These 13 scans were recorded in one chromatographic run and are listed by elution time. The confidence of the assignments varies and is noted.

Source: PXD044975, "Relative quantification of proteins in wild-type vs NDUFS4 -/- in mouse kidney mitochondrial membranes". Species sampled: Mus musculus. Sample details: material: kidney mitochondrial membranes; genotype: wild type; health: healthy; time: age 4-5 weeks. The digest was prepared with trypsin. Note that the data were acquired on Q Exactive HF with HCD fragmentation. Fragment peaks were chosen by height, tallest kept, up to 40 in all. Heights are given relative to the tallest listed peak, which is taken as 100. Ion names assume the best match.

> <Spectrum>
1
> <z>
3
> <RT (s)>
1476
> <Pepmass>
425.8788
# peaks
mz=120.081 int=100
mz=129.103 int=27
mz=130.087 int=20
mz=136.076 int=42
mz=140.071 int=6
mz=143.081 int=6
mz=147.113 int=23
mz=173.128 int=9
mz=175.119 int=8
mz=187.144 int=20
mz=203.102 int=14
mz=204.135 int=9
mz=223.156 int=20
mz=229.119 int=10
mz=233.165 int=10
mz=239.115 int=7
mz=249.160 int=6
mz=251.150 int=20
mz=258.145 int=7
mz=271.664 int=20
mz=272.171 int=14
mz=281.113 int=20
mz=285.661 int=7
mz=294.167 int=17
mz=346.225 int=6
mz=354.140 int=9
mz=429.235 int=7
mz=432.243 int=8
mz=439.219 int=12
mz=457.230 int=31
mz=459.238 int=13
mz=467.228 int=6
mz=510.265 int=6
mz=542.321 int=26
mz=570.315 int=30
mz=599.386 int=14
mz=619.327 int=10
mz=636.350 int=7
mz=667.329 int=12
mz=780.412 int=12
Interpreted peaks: y1-H2O (129.103) | y1-NH3 (130.087) | immonium Y (136.076) | b2 (143.081) | y1 (147.113) | y2-H2O (258.145) | internal-DTH (354.140) | y3 (439.219) | y7++ (459.238) | y5 (667.329) | y6 (780.412)
Sequences that fit:
  AADTHLIDYEK (0.99)
Calculated mass: 1274.6143 Da | Error: +0.2 ppm | Bonds covered: 6 of 10 | Stretches of unproven order: D3-T4, I7-D8, Y9-E10

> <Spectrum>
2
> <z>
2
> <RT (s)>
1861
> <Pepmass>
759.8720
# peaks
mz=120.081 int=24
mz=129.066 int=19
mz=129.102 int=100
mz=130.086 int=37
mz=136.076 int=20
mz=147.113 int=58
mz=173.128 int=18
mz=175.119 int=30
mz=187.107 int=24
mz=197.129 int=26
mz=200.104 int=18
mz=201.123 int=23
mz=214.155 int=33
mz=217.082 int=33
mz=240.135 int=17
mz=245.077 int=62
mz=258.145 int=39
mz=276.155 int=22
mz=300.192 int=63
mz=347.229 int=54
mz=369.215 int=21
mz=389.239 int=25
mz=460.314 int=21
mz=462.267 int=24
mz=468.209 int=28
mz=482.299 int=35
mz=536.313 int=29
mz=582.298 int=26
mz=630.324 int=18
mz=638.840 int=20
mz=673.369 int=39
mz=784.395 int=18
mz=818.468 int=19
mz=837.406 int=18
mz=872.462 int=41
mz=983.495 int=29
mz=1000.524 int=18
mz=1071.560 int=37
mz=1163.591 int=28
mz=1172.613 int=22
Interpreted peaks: immonium F (120.081) | b2 (129.066) | y1-H2O (129.102) | y1-NH3 (130.086) | y1 (147.113) | y2-H2O (258.145) | y2 (276.155) | y3 (389.239) | y4 (536.313) | y11++ (630.324) | y5 (673.369) | y6-NH3 (784.395) | y7 (872.462) | y8-NH3 (983.495) | y8 (1000.524) | y9 (1071.560) | y10 (1172.613)
Sequences that fit:
  AGMSTAQAQHFLEK (0.99)
Calculated mass: 1517.7297 Da | Error: -0.1 ppm | Bonds covered: 11 of 13 | Stretches of unproven order: A1-G2, A8-Q9

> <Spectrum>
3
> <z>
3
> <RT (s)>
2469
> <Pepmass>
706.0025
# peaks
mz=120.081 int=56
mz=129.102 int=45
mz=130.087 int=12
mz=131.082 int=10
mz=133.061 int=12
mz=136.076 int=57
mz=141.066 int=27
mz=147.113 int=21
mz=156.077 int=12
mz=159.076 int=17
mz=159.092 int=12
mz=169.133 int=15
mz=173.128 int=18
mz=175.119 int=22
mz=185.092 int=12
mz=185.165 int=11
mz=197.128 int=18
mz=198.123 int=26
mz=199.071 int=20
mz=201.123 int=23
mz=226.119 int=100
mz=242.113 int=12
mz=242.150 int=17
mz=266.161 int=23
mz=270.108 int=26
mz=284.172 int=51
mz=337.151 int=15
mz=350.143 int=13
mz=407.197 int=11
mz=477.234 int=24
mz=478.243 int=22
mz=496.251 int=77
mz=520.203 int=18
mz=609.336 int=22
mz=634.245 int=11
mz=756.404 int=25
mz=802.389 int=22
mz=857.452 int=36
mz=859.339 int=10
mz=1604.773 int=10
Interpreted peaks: immonium F (120.081) | y1-H2O (129.102) | y1-NH3 (130.087) | a2 (131.082) | immonium Y (136.076) | b2-H2O (141.066) | y1 (147.113) | b2 (159.076) | internal-PS (185.092) | internal-PQ-CO (198.123) | internal-PQ (226.119) | internal-PSG (242.113) | y2-H2O (266.161) | b3-H2O (270.108) | y2 (284.172) | y4-H2O (478.243) | y4 (496.251) | internal-PSGYD (520.203) | y5 (609.336) | internal-PSGYDN (634.245) | y6 (756.404) | y14++ (802.389) | y7 (857.452)
Sequences that fit:
  ASEPQPSGYDNLTFLPDHK (0.90)
Calculated mass: 2114.9909 Da | Error: -2.5 ppm | Bonds covered: 8 of 18 | Stretches of unproven order: A1-S2, E3-Q5, P6-L12, P16-D17

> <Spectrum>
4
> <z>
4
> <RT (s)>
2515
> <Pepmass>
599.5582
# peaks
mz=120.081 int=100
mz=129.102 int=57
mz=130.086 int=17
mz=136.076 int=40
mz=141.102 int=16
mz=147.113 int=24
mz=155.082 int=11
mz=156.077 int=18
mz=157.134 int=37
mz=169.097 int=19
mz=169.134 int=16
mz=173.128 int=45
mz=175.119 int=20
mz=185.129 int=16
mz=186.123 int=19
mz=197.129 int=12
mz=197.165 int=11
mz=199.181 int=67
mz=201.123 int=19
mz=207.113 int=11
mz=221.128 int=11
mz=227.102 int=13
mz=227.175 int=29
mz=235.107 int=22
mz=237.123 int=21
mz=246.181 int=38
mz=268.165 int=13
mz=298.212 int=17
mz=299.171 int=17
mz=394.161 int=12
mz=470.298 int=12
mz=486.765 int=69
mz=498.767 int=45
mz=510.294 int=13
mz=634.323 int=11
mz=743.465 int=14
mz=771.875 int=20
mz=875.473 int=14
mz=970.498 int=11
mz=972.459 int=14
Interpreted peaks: immonium F (120.081) | y1-H2O (129.102) | y1-NH3 (130.086) | y1 (147.113) | a2 (199.181) | b2 (227.175) | y2 (246.181) | b3 (298.212) | internal-AIN (299.171) | y13++ (771.875)
Sequences that fit:
  IIAINVNDPEAEKFHDIDDVK (0.90)
Calculated mass: 2394.2067 Da | Error: -1.3 ppm | Bonds covered: 5 of 20 | Stretches of unproven order: I4-D8, P9-D19

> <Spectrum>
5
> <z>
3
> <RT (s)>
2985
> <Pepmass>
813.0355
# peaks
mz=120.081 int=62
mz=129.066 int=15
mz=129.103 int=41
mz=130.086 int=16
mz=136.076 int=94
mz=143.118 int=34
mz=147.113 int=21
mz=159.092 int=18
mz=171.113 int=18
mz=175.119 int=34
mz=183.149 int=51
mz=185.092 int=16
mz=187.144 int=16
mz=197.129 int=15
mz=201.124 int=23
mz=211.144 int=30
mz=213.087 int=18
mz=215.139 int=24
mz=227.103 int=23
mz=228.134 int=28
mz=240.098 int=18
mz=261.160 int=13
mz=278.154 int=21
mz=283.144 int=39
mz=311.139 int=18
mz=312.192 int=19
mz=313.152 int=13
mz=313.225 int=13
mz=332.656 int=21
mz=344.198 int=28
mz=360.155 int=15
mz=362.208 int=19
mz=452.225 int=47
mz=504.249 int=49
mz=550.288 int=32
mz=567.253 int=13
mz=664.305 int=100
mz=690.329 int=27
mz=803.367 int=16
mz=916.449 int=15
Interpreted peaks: y1-H2O (129.103) | y1-NH3 (130.086) | a2 (143.118) | y1 (147.113) | immonium W (159.092) | b2 (171.113) | b3 (228.134) | y2 (278.154) | internal-PSQ (313.152) | y4 (504.249) | y5 (690.329)
Sequences that fit:
  GLGLESEELPSQM(+15.99)SSADWPEMK (0.90)
Calculated mass: 2436.0825 Da | Error: +0.9 ppm | Bonds covered: 6 of 21 | Stretches of unproven order: G1-L2, L4-D17, P19-E20

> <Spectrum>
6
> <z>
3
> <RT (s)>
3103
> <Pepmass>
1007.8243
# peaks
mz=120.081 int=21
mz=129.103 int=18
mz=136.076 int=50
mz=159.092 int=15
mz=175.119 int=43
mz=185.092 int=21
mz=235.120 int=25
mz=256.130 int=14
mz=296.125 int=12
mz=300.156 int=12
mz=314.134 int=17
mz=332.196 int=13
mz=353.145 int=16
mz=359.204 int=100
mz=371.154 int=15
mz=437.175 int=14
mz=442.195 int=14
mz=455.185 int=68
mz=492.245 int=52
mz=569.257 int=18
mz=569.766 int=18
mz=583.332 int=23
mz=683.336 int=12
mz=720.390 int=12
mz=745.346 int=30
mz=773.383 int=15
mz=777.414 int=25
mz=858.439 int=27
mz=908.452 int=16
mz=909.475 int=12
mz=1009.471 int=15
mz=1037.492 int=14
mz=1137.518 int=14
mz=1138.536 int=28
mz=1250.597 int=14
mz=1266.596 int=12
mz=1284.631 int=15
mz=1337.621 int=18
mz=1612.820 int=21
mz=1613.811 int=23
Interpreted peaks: immonium Y (136.076) | immonium W (159.092) | y1 (175.119) | internal-PS (185.092) | internal-HP (235.120) | b3-H2O (437.175) | internal-PSQE (442.195) | b3 (455.185) | b9++ (569.257) | y10++ (569.766) | y5 (583.332) | internal-PSQELQ (683.336) | y6 (720.390) | y7 (777.414) | y8 (908.452) | b8 (1009.471) | y9 (1037.492) | b9 (1137.518) | y10 (1138.536) | b10 (1250.597) | y11 (1266.596) | y12 (1337.621)
Sequences that fit:
  WMHPSQELQIIGTYAQTEMGHGTHLR (0.99)
Calculated mass: 3020.4385 Da | Error: +4.1 ppm | Bonds covered: 13 of 25 | Stretches of unproven order: W1-H3, P4-L8, I11-Y14, G22-L25

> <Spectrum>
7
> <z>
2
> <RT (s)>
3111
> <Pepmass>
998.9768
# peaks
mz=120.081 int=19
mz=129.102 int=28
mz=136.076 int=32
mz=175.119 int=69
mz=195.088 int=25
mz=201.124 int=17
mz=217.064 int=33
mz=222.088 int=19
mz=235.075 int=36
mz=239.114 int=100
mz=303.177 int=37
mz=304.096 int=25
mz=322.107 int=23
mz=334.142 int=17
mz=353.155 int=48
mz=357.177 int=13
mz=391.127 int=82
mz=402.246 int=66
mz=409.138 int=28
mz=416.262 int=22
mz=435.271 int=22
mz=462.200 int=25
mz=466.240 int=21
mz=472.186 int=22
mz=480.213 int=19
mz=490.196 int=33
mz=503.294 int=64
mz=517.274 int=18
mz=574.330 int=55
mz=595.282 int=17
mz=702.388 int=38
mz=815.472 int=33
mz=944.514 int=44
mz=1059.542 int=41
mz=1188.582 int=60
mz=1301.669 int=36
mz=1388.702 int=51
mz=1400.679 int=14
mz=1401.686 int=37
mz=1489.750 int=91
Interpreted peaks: y1 (175.119) | internal-VT (201.124) | internal-SM(+15.99)-H2O (217.064) | internal-SM(+15.99) (235.075) | y2 (303.177) | b3-H2O (304.096) | b3 (322.107) | internal-M(+15.99)SV (334.142) | b4-H2O (391.127) | b4 (409.138) | y3 (416.262) | b5-H2O (490.196) | y4 (503.294) | y5 (574.330) | y6 (702.388) | y7 (815.472) | y8 (944.514) | y9 (1059.542) | y10 (1188.582) | y11 (1301.669) | y12 (1388.702) | y13 (1489.750)
Sequences that fit:
  SSM(+15.99)SVTSLEDELQASIQR (0.98)
Calculated mass: 1995.9419 Da | Error: -1.4 ppm | Bonds covered: 15 of 17 | Stretches of unproven order: S1-M3

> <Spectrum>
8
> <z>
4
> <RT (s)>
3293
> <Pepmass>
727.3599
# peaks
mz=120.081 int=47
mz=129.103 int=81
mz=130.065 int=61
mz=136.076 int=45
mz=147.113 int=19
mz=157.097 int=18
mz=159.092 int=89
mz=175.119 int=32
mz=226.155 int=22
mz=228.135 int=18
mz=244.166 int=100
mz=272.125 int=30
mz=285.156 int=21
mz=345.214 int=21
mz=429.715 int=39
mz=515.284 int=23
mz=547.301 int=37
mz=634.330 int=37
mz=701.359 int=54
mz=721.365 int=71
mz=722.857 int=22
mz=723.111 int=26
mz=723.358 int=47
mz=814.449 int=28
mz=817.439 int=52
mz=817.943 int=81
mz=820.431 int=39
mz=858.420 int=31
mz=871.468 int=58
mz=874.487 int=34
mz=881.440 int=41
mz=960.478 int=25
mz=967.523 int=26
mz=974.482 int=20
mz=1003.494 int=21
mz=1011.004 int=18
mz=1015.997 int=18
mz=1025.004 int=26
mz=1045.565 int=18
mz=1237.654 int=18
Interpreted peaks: immonium F (120.081) | immonium W (159.092) | y1 (175.119) | internal-SSP (272.125) | y8++ (429.715) | y5 (547.301) | y6 (634.330) | y7 (721.365) | prec-H2O++++ (722.857) | prec-H2O++++ isotope (723.111) | prec-H2O++++ 2nd isotope (723.358) | y8 (858.420) | b17++ (881.440) | b18++ (974.482) | b19-H2O++ (1015.997) | b19++ (1025.004)
Sequences that fit:
  (+42.01)-SSSSSWRRAATVMLAAGWTHSSPAGFR (0.90)
Calculated mass: 2905.4042 Da | Error: +2.2 ppm | Bonds covered: 7 of 26 | Stretches of unproven order: S1-G17, P23-F26

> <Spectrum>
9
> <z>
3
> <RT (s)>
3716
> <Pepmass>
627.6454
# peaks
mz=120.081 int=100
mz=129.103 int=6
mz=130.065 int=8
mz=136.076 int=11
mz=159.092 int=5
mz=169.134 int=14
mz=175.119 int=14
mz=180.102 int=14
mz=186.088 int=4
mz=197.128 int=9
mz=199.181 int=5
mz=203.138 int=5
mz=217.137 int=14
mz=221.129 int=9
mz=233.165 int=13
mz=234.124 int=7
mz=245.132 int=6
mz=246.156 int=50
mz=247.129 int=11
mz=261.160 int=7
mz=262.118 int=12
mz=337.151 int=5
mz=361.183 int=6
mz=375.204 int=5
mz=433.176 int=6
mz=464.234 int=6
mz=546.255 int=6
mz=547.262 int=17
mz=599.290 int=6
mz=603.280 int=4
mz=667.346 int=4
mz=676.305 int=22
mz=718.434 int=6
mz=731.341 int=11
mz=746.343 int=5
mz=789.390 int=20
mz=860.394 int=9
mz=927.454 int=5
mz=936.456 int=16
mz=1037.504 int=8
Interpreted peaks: immonium F (120.081) | immonium W (159.092) | y1 (175.119) | internal-GQ (186.088) | b2-CH4SO (197.128) | internal-FL-CO (233.165) | y2 (246.156) | internal-FL (261.160) | y3 (361.183) | b4 (433.176) | b5 (546.255) | y4 (547.262) | b6 (603.280) | y5 (676.305) | b7 (731.341) | y6 (789.390) | b9-H2O (927.454) | y7 (936.456) | y8 (1037.504)
Sequences that fit:
  LM(+15.99)GDLGQLTFLEWDAR (0.99)
Calculated mass: 1879.9138 Da | Error: +0.3 ppm | Bonds covered: 12 of 15 | Stretches of unproven order: L1-D4

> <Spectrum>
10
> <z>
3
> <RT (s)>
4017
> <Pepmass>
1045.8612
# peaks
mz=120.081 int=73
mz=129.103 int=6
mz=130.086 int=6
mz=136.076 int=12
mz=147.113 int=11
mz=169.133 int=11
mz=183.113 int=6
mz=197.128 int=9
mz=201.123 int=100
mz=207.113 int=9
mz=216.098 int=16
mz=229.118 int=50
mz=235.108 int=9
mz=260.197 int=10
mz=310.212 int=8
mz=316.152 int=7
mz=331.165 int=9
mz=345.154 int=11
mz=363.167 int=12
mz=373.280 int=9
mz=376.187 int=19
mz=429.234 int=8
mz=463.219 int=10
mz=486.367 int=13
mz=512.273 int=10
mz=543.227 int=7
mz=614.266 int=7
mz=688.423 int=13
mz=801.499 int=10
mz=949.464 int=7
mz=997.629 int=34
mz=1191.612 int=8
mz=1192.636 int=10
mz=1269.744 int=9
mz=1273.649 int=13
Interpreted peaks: immonium F (120.081) | y1-H2O (129.103) | y1-NH3 (130.086) | immonium Y (136.076) | y1 (147.113) | internal-PV-CO (169.133) | internal-PV (197.128) | a2 (201.123) | internal-FS-CO (207.113) | internal-SQ (216.098) | b2 (229.118) | internal-FS (235.108) | y2 (260.197) | internal-PVL (310.212) | internal-LSD (316.152) | internal-FSQ-H2O (345.154) | internal-FSQ (363.167) | y3 (373.280) | b3 (376.187) | internal-LSDL (429.234) | b4 (463.219) | y4 (486.367) | internal-PVLSD (512.273) | y6 (688.423) | y9 (997.629) | y22++ (1191.612) | y12 (1269.744)
Sequences that fit:
  DIFSQYGNTVQEHFAEGSQPVLSDLLLK (0.90)
Calculated mass: 3134.5560 Da | Error: +1.8 ppm | Bonds covered: 11 of 27 | Stretches of unproven order: D1-I2, Q5-Y6, G7-E16, G17-Q19, P20-L22, S23-D24

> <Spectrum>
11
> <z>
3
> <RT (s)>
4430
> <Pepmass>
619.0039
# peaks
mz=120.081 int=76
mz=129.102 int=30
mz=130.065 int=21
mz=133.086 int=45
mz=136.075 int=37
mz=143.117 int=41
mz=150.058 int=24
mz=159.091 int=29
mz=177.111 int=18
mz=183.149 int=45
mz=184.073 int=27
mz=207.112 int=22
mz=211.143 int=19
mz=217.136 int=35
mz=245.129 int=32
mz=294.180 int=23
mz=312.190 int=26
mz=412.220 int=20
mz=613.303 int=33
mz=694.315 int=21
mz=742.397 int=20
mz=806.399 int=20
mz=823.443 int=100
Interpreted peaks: y1-H2O (129.102) | immonium Y (136.075) | a2 (217.136) | b2 (245.129) | internal-PLT-H2O (294.180) | internal-PLT (312.190) | y7++ (412.220) | y5 (613.303) | b7-CH4SO (742.397) | b7 (806.399) | y7 (823.443)
Sequences that fit:
  MLLM(+15.99)MGLLLPLTYAMK (0.45)
  MLLMM(+15.99)GLLLPLTYAMK (0.40)

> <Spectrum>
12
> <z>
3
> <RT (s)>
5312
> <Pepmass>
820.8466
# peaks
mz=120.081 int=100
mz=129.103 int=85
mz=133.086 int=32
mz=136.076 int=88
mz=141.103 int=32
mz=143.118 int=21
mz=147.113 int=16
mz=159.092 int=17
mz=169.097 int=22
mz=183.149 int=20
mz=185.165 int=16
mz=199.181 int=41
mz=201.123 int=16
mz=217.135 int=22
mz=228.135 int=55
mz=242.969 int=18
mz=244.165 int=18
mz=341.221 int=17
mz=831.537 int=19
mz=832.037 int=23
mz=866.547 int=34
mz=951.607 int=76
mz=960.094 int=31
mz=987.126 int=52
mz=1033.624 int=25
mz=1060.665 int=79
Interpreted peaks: immonium F (120.081) | internal-LS (201.123) | b3 (228.135) | b4 (341.221) | y15++ (866.547) | y17++ (951.607) | y18++ (987.126) | y19++ (1060.665)
Sequences that fit:
  GGLIFAGLAFVVGLLIILSKRFR (0.60)

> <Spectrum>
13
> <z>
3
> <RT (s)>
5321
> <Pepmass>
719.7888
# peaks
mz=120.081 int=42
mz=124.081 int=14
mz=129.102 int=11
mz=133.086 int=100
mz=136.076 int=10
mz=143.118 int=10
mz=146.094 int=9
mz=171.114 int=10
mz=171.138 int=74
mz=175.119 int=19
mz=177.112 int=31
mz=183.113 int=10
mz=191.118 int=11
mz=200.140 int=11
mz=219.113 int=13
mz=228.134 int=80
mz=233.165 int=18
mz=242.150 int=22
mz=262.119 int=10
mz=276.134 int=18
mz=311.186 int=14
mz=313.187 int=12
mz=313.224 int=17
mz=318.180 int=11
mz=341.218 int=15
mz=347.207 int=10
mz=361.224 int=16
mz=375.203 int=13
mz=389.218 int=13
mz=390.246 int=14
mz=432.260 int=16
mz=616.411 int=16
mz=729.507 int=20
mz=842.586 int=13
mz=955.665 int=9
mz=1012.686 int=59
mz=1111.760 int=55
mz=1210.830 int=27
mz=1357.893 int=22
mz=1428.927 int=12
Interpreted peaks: immonium F (120.081) | internal-GL-CO (143.118) | internal-GL (171.114) | y1 (175.119) | internal-FA-CO (191.118) | a3 (200.140) | internal-FA (219.113) | b3 (228.134) | internal-AGL (242.150) | internal-FAG (276.134) | internal-AGLA (313.187) | a4 (313.224) | internal-AFV (318.180) | b4 (341.218) | internal-IFAG (389.218) | y3 (390.246) | y5 (616.411) | y6 (729.507) | y7 (842.586) | y8 (955.665) | y9 (1012.686) | y10 (1111.760) | y11 (1210.830) | y12 (1357.893) | y13 (1428.927)
Sequences that fit:
  GGLIFAGLAFVVGLLIILSKR (0.99)
Calculated mass: 2156.3449 Da | Error: -0.2 ppm | Bonds covered: 13 of 20 | Stretches of unproven order: G1-L3, F5-L8, S19-K20